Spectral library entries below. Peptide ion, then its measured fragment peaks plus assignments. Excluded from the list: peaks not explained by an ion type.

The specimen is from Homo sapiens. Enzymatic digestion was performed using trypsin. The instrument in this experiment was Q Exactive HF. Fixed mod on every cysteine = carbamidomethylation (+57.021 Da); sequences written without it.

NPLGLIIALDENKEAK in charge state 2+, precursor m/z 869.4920
- 129.102,811 y1-18
- 130.086,172 y1-17
- 147.113,505 y1
- 171.113,213 internal LG
- 173.093,351 internal EA-28
- 201.087,388 internal EA
- 201.124,801 y2-17
- 212.104,479 b2
- 218.150,212 y2
- 229.119,315 internal LD
- 268.166,210 internal PLG
- 307.178,429 b3-18
- 308.160,393 b3-17
- 325.186,430 b3
- 329.185,233 y3-18
- 365.182,619 b4-17
- 382.207,532 b4
- 478.262,491 b5-17
- 495.291,816 b5
- 591.347,255 b6-17
- 608.376,731 b6
- 833.406,299 y7
- 946.480,469 y8
- 1017.513,810 y9
- 1130.606,999 y10
- 1243.674,639 y11
- 1244.685,654 y11+i
- 1413.796,682 y13
Confidence in the match: very strong

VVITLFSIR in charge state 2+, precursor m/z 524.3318
- 86.097,999 imm. L/I
- 120.081,155 imm. F
- 171.149,721 a2
- 175.119,106 y1
- 199.144,431 b2
- 522.303,148 y4
- 635.389,151 y5
- 736.436,337 y6
- 849.519,445 y7
Confidence in the match: very strong

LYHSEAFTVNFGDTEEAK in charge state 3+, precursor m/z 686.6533
- 147.112,263 y1
- 201.123,162 y2-17
- 218.151,181 y2
- 329.181,137 y3-18
- 414.212,164 b3
- 476.230,106 y4
- 577.280,328 y5
- 630.287,196 b5
- 692.306,194 y6
- 701.325,361 b6
- 749.328,999 y7
- 830.383,104 b7-18
- 848.391,271 b7
- 896.403,584 y8
- 931.430,586 b8-18
- 949.440,326 b8
- 993.404,288 y9-17
- 1010.440,610 y9
- 1030.495,151 b9-18
- 1162.552,131 b10
Confidence in the match: very strong

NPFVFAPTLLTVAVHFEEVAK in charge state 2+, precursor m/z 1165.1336
- 212.103,314 b2
- 217.134,74 internal PF-28
- 219.150,102 internal FV-28
- 245.129,148 internal PF
- 247.145,95 internal FV
- 331.176,77 a3
- 341.160,228 b3-18
- 342.144,165 b3-17
- 344.196,167 internal PFV
- 359.171,671 b3
- 430.245,89 a4
- 440.227,61 b4-18
- 441.213,188 b4-17
- 458.239,419 b4
- 491.268,73 internal PFVF
- 562.300,88 internal PFVFA
- 577.313,96 a5
- 588.282,194 b5-17
- 605.312,209 b5
- 659.321,202 b6-17
- 676.347,296 b6
- 722.366,64 y6
- 859.431,230 y7
- 958.498,91 y8
- 1029.536,133 y9
- 1128.603,90 y10
- 1229.661,159 y11
- 1342.727,135 y12
- 1635.900,82 y15-18
- 1653.922,999 y15
- 1724.972,268 y16
- 1872.033,355 y17
- 1971.071,69 y18
Confidence in the match: very strong